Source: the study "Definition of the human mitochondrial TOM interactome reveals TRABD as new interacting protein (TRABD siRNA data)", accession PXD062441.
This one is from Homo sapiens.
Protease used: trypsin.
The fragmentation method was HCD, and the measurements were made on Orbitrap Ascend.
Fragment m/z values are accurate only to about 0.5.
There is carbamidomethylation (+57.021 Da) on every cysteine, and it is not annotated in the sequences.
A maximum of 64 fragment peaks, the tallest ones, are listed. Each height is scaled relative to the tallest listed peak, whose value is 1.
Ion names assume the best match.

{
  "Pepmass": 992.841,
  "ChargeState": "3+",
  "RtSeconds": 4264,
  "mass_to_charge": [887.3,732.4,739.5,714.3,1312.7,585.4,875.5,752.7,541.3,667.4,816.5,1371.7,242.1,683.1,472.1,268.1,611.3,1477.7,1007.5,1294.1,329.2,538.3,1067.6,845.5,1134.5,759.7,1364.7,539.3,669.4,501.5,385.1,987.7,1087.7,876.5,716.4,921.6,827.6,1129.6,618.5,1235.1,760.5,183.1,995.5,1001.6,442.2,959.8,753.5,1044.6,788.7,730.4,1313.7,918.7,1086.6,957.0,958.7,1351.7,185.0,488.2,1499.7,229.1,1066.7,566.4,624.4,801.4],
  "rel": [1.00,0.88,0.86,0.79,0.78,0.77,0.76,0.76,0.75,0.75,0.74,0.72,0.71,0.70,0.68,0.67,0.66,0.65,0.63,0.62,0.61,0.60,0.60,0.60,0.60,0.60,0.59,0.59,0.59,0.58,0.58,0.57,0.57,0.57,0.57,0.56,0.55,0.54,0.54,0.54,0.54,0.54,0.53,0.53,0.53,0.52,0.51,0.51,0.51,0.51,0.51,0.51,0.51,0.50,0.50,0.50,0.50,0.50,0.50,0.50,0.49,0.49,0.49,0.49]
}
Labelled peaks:
669.4 y6
816.5 y7
887.3 y8
1001.6 y9
1371.7 y13
1499.7 y14
329.2 b4
442.2 b5
541.3 b6
1364.7 b13
1477.7 b14
739.5 b14^2
875.5 b9-H2O
Candidate peptides:
- SGLAIVSQHDLDQLQADAINAFGESLQK[+8.0142] - 90%
Molecular formula: C122[13C]6H206N34[15N]2O45 | Theoretical neutral mass: 2975.5080 Da | Share of listed intensity explained: 23% | Source protein: Nuclear pore complex protein Nup205 (NUP205, Q92621) | Position in protein: 1950-1977 | Precursor neutral mass: 2975.501 Da